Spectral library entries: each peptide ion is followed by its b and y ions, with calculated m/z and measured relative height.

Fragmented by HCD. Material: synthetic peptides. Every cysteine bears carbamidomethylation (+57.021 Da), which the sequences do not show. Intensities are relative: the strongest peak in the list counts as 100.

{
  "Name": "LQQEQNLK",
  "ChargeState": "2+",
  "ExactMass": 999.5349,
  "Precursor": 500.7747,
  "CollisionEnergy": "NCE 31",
  "peakList": [[147.1128, 42, "y1"], [242.1499, 68, "b2"], [260.1969, 13, "y2"], [370.2085, 7, "b3"], [374.2398, 20, "y3"], [380.2034, 8, "y6(2+)"], [444.2327, 14, "y7(2+)"], [502.2984, 18, "y4"], [631.3409, 37, "y5"], [759.3995, 100, "y6"], [887.4581, 9, "y7"]]
}

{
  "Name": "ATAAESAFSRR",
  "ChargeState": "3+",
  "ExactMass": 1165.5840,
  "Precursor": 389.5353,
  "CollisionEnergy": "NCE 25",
  "peakList": [[173.0921, 10, "b2"], [175.1190, 2, "y1"], [362.1985, 8, "y6(2+)"], [426.7198, 10, "y7(2+)"], [462.2383, 37, "y8(2+)"], [497.7569, 100, "y9(2+)"], [548.2807, 20, "y10(2+)"]]
}

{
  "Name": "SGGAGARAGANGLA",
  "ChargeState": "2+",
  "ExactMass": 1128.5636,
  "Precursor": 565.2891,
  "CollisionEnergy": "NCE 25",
  "peakList": [[145.0608, 3, "b2"], [202.0822, 12, "b3"], [203.1390, 16, "y2"], [260.1605, 4, "y3"], [273.1194, 13, "b4"], [330.1408, 3, "b5"], [374.2034, 4, "y4"], [401.1779, 4, "b6"], [435.7125, 7, "b11(2+)"], [464.2232, 100, "b12(2+)"], [520.7653, 50, "b13(2+)"], [557.2791, 16, "b7"], [628.3162, 8, "b8"], [685.3376, 7, "b9"], [729.4002, 7, "y8"], [756.3748, 12, "b10"], [800.4373, 7, "y9"], [857.4588, 19, "y10"], [870.4177, 16, "b11"], [927.4391, 86, "b12"]]
}

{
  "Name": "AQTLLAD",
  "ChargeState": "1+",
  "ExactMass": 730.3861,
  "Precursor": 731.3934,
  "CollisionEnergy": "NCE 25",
  "peakList": [[200.1030, 7, "b2"], [205.0819, 1, "y2"], [301.1506, 19, "b3"], [318.1660, 7, "y3"], [414.2347, 52, "b4"], [431.2500, 12, "y4"], [527.3188, 100, "b5"], [532.2977, 23, "y5"], [598.3559, 78, "b6"]]
}

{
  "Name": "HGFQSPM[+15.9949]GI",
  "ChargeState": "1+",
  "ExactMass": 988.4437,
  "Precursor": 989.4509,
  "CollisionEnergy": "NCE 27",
  "peakList": [[195.0876, 10, "b2"], [342.1561, 10, "b3"], [433.2115, 53, "y4"], [470.2146, 43, "b4"], [520.2436, 22, "y5"], [557.2466, 100, "b5"], [795.3705, 10, "y7"], [801.3348, 9, "b7"], [852.3920, 8, "y8"], [858.3563, 9, "b8"]]
}

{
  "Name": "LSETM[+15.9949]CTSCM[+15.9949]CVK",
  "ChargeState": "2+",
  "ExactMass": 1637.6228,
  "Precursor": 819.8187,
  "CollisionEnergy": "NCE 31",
  "peakList": [[147.1128, 35, "y1"], [201.1234, 21, "b2"], [246.1812, 12, "y2"], [406.2119, 18, "y3"], [431.2137, 14, "b4"], [553.2473, 18, "y4"], [604.7155, 21, "y9(2+)"], [655.2393, 33, "y10(2+)"], [713.2779, 35, "y5"], [800.3099, 66, "y6"], [901.3576, 78, "y7"], [1061.3883, 100, "y8"], [1208.4237, 38, "y9"], [1309.4713, 19, "y10"]]
}

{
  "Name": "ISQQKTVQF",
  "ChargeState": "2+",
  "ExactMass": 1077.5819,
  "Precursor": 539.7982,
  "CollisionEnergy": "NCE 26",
  "peakList": [[166.0863, 100, "y1"], [201.1234, 50, "b2"], [294.1448, 56, "y2"], [329.1819, 12, "b3"], [393.2294, 12, "b7(2+)"], [439.7402, 69, "y7(2+)"], [457.2587, 81, "b8(2+)"], [483.2562, 25, "y8(2+)"], [585.3355, 19, "b5"], [622.3559, 38, "y5"], [686.3832, 19, "b6"], [750.4145, 69, "y6"], [785.4516, 75, "b7"], [878.4730, 56, "y7"], [913.5101, 62, "b8"], [965.5051, 94, "y8"]]
}

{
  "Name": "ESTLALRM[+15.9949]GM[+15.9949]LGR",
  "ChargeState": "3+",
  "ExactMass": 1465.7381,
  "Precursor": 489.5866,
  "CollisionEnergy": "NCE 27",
  "peakList": [[175.1190, 2, "y1"], [217.0819, 2, "b2"], [345.2245, 2, "y3"], [426.7126, 14, "y7(2+)"], [483.2546, 53, "y8(2+)"], [518.7731, 100, "y9(2+)"], [549.2814, 2, "y5"], [575.3152, 26, "y10(2+)"], [625.8391, 18, "y11(2+)"], [669.3550, 5, "y12(2+)"], [696.3168, 1, "y6"]]
}

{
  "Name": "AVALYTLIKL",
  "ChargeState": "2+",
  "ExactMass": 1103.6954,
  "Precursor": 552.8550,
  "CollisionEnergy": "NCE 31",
  "peakList": [[132.1019, 4, "y1"], [171.1128, 100, "b2"], [242.1499, 70, "b3"], [260.1969, 50, "y2"], [355.2340, 11, "b4"], [373.2809, 15, "y3"], [375.7416, 4, "y6(2+)"], [486.3650, 11, "y4"], [518.2973, 3, "b5"], [587.4127, 24, "y5"], [750.4760, 56, "y6"], [845.5131, 3, "b8"], [863.5601, 30, "y7"], [934.5972, 100, "y8"], [1033.6656, 1, "y9"]]
}

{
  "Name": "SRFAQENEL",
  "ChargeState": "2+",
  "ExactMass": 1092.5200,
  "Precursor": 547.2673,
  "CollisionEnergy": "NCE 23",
  "peakList": [[132.1019, 26, "y1"], [244.1404, 18, "b2"], [261.1445, 10, "y2"], [295.6559, 2, "b5(2+)"], [360.1772, 4, "b6(2+)"], [375.1874, 7, "y3"], [391.2088, 5, "b3"], [417.1987, 20, "b7(2+)"], [462.2459, 25, "b4"], [481.7200, 100, "b8(2+)"], [504.2300, 6, "y4"], [590.3045, 56, "b5"], [632.2886, 5, "y5"], [703.3257, 1, "y6"], [719.3471, 46, "b6"], [833.3900, 56, "b7"], [850.3941, 3, "y7"], [962.4326, 56, "b8"]]
}

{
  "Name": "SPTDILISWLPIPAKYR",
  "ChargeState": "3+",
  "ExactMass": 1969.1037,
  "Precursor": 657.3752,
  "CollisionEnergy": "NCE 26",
  "peakList": [[175.1190, 2, "y1"], [185.0921, 12, "b2"], [286.1397, 3, "b3"], [317.6872, 22, "y5(2+)"], [401.1667, 13, "b4"], [422.7556, 30, "y7(2+)"], [479.2976, 8, "y8(2+)"], [514.2507, 12, "b5"], [537.3143, 2, "y4"], [572.3373, 5, "y9(2+)"], [615.8533, 19, "y10(2+)"], [627.3348, 12, "b6"], [634.3671, 62, "y5"], [672.3953, 25, "y11(2+)"], [728.9374, 33, "y12(2+)"], [740.4189, 10, "b7"], [747.4512, 4, "y6"], [785.4794, 13, "y13(2+)"], [842.9929, 16, "y14(2+)"], [844.5040, 100, "y7"], [893.5167, 27, "y15(2+)"], [942.0431, 2, "y16(2+)"], [957.5880, 6, "y8"], [1013.5302, 9, "b9"], [1126.6143, 7, "b10"], [1143.6674, 2, "y9"], [1230.6993, 4, "y10"]]
}

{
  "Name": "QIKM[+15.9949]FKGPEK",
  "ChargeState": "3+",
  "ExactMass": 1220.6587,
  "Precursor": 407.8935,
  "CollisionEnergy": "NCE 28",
  "peakList": [[147.1128, 40, "y1"], [242.1499, 22, "b2"], [373.2082, 5, "y3"], [426.7178, 13, "y7(2+)"], [430.2296, 39, "y4"], [473.7626, 4, "b8(2+)"], [490.7653, 100, "y8(2+)"], [538.2839, 13, "b9(2+)"], [558.3246, 10, "y5"], [705.3930, 13, "y6"], [852.4284, 17, "y7"]]
}